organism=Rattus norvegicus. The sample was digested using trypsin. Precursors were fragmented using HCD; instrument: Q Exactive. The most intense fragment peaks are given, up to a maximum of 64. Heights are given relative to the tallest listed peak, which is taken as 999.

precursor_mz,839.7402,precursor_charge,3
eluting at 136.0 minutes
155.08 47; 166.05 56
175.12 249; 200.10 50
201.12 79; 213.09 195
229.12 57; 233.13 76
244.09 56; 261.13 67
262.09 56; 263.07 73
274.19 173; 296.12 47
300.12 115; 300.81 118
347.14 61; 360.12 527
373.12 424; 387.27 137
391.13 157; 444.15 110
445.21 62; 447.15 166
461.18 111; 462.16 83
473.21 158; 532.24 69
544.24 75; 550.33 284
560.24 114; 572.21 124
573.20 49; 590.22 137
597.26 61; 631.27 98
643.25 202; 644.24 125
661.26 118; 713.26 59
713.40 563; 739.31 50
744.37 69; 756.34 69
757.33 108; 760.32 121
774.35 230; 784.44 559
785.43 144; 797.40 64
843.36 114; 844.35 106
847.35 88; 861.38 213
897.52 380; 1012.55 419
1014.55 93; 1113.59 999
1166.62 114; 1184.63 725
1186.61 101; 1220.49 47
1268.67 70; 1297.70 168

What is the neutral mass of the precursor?
It comes to 2516.199 Da, via (m/z − 1.00728) × 3.

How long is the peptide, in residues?
Residue count: 22.

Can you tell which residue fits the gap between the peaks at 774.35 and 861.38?
A difference of 87.03 is observed; it matches serine (S), residue mass 87.03.

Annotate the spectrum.
y1 175.12
y2 274.19
y3 387.27
y4 550.33
y5 713.40
y6 784.44
y7 897.52
y8 1012.55
y9 1113.59
y10 1184.63
y11 1297.70
b2 244.09
b3 391.13
b4 462.16
b5 590.22
b6 661.26
b7 774.35
b8 861.38
b11 1220.49
y10-18 1166.62
b3-18 373.12
b4-18 444.15
b5-18 572.21
b5-17 573.20
b6-64 597.26
b6-18 643.25
b6-17 644.24
b7-18 756.34
b7-17 757.33
b8-18 843.36
b8-17 844.35
int AQ 200.10
int LS 201.12
int PD 213.09
int DL 229.12
int M(ox)L-28 233.13
int M(ox)L 261.13
int NM(ox) 262.09
int DM(ox) 263.07
int SPD 300.12
int M(ox)AQ 347.14
int PDM(ox) 360.12
int SPDM(ox) 447.15
int NM(ox)AQ 461.18
int PDM(ox)L 473.21
int PDM(ox)LA 544.24

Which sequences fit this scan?
ENM(ox)AQALSPDM(ox)LATDLAYYLVR
Chance of being right: 0.99

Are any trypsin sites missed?
Missed sites: 0.

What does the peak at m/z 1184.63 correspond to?
The annotation at m/z 1184.63 is y10, which stands for the last 10 residues (ATDLAYYLVR), charge 1+.

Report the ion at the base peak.
m/z 1113.59 is identified as y9, representing the last 9 residues (TDLAYYLVR), charge 1+.